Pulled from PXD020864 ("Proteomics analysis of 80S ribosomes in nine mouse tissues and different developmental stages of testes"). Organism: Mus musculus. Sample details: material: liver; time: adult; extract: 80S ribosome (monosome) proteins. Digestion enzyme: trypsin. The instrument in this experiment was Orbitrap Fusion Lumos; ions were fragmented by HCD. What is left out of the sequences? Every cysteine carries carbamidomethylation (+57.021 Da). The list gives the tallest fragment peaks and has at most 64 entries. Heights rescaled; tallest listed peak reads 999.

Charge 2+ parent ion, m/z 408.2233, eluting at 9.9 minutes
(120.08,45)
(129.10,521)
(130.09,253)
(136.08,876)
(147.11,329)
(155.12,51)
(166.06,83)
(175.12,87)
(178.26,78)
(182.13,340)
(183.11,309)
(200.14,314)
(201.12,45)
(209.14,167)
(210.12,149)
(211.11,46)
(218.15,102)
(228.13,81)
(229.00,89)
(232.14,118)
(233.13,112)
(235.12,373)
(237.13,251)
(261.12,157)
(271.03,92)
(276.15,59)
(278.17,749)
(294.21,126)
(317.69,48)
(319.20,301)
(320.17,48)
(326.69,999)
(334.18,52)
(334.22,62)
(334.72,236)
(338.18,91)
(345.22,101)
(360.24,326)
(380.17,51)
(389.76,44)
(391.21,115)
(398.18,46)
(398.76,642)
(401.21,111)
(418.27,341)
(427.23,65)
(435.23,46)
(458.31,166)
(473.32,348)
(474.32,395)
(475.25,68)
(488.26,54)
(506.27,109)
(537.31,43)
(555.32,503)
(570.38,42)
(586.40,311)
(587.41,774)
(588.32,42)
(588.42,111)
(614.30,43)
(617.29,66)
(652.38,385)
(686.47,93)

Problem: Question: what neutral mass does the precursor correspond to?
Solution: Applying (m/z − 1.00728) × 2 yields 814.432 Da.

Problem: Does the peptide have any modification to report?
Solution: Negative.

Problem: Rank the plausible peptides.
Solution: YPHVTAK (very strong)

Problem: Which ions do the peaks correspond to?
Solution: y1-H2O at 129.10, y1-NH3 at 130.09, imm Y at 136.08, y1 at 147.11, y2-H2O at 200.14, y2-NH3 at 201.12, internal HV-CO at 209.14, y2 at 218.15, a2 at 233.13, internal PH at 235.12, internal HV at 237.13, b2 at 261.12, y5 2+ at 278.17, y6-H2O 2+ at 317.69, y3 at 319.20, internal HVT-H2O at 320.17, y6 2+ at 326.69, internal HVT at 338.18, b3-H2O at 380.17, b3 at 398.18, y4 at 418.27, internal PHVT at 435.23, internal PHVTA at 506.27, y5-H2O at 537.31, y5 at 555.32, y6 at 652.38

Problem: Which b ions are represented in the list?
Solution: b2 and b3.

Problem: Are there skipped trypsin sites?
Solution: None.

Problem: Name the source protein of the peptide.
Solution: Cytochrome P450 2C37 (Cyp2c37, P56654), residues 316 to 322; it is shared, with other genes numbering 2.

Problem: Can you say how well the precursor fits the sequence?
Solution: Calculation gives m/z 408.2241, hence an error of -2.1 ppm.